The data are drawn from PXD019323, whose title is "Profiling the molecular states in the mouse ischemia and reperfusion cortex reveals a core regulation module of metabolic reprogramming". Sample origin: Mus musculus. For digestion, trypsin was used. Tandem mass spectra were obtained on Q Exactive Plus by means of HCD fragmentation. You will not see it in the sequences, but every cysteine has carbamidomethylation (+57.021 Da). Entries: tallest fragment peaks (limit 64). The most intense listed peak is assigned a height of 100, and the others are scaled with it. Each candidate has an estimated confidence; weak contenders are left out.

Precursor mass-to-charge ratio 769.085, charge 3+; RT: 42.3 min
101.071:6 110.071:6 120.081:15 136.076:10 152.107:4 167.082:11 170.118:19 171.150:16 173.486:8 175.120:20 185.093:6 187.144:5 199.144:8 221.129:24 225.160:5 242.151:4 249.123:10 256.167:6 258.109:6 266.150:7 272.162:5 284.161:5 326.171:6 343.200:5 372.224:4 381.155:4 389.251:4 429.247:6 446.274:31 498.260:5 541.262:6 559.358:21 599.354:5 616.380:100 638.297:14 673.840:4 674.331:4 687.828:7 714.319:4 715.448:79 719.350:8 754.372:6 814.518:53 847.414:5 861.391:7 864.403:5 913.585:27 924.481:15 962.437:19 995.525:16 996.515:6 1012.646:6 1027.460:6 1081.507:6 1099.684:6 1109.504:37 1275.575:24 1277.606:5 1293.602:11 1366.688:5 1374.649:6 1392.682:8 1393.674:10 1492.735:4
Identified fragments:
| m/z | ion |
|---|---|
| 101.071 | imm. Q |
| 110.071 | imm. H |
| 120.081 | imm. F |
| 136.076 | imm. Y |
| 167.082 | int PS-18 |
| 171.150 | int VV-28 |
| 175.120 | y1 |
| 185.093 | int PS |
| 199.144 | int VV |
| 221.129 | a2 |
| 249.123 | b2 |
| 256.167 | int VVG |
| 266.150 | int PSV-18 |
| 272.162 | int GK[+86.0368] |
| 284.161 | int PSV |
| 372.224 | y2-17 |
| 381.155 | int HQD |
| 389.251 | y2 |
| 429.247 | y3-17 |
| 446.274 | y3 |
| 559.358 | y4 |
| 599.354 | y5-17 |
| 616.380 | y5 |
| 638.297 | b11-18(2+) |
| 687.828 | b12-18(2+) |
| 715.448 | y6 |
| 719.350 | b6 |
| 814.518 | y7 |
| 847.414 | b7 |
| 913.585 | y8 |
| 962.437 | b8 |
| 1012.646 | y9 |
| 1081.507 | a9 |
| 1099.684 | y10 |
| 1109.504 | b9 |
| 1275.575 | b11-18 |
| 1293.602 | b11 |
| 1374.649 | b12-18 |
| 1392.682 | b12 |
| 1393.674 | b12 M+1 |
Hits:
  TFYGLHQDFPSVVVVGLGK[+86.0368]R: good
Mods: hydroxyisobutyrylation on K19; Monoisotopic mass: 2304.2267 Da; Bonds covered: 15 of 19; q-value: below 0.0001; Protein's organism: Mus musculus; Observed mass: 2304.233 Da